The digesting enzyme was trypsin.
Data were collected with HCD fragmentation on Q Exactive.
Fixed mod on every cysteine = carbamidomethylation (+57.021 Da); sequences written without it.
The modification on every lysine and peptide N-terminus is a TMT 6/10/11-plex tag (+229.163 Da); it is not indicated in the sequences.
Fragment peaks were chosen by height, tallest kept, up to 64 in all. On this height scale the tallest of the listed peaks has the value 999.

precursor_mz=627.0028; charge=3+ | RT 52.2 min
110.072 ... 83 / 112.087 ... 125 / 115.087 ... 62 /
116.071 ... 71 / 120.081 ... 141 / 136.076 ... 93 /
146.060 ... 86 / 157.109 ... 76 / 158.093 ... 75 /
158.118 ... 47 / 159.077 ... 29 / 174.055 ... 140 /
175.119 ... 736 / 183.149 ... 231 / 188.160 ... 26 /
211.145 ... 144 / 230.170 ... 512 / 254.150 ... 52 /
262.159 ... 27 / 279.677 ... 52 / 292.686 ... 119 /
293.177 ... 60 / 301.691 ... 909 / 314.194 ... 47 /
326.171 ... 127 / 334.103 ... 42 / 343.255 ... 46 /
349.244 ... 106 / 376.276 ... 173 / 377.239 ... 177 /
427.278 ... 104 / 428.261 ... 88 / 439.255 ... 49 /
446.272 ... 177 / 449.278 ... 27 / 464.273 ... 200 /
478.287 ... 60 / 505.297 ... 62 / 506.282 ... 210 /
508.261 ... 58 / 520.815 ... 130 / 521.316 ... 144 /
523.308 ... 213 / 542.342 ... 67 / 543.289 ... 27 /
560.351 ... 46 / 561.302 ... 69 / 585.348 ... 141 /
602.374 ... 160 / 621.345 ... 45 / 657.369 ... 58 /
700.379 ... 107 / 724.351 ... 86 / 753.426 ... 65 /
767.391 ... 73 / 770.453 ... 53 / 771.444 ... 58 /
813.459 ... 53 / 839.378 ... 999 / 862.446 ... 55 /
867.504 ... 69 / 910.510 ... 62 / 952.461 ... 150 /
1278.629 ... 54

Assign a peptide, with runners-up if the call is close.
FEW[+31.9898]DLPLDGTLRR
ID confidence: highly likely, 90%

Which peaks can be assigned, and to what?
839.378	b4+
301.691	y5++
175.119	y1+
230.170	cleaved tag
183.149	internal LP-CO
506.282	b2+
464.273	y8++
377.239	b1+
602.374	y5+
952.461	b5+
211.145	internal LP
521.316	y9++ isotope
120.081	Imm-F
585.348	y5-NH3+
520.815	y9++
326.171	internal DLP
112.087	Imm-R-NH3
292.686	y5-H2O++
700.379	y6-NH3+
349.244	a1+
427.278	y3-NH3+
428.261	internal GTLR
724.351	b3+
157.109	y1-H2O+
158.093	y1-NH3+
910.510	y8-NH3+
293.177	y5-NH3++
478.287	a2+
813.459	y7-NH3+
439.255	internal DLPL
314.194	y2-NH3+
334.103	internal W[+31.9898]D
159.077	internal GT

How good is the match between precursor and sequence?
That is an error of +1.4 ppm, since the calculated m/z is 627.0019.